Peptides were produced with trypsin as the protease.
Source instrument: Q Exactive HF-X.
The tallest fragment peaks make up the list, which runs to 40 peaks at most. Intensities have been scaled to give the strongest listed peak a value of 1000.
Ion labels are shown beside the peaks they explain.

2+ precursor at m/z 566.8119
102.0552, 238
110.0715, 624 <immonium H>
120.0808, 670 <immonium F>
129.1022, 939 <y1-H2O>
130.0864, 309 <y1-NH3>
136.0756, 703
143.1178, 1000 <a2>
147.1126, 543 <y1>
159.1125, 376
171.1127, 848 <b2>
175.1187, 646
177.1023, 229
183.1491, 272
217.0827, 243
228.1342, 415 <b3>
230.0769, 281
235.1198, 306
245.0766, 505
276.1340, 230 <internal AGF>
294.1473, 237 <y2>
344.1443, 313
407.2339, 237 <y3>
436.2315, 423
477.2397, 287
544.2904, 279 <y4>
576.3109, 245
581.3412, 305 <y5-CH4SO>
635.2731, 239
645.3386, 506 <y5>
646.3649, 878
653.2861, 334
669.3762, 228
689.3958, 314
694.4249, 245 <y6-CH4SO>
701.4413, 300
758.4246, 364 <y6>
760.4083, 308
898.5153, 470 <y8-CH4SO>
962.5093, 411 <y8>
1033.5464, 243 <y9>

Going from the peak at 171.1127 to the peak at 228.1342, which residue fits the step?
Measured gap 57.0215 versus residue mass 57.0215: a match to glycine (G).

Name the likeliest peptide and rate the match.
VAGFLTHLM[Oxidation]K [99%]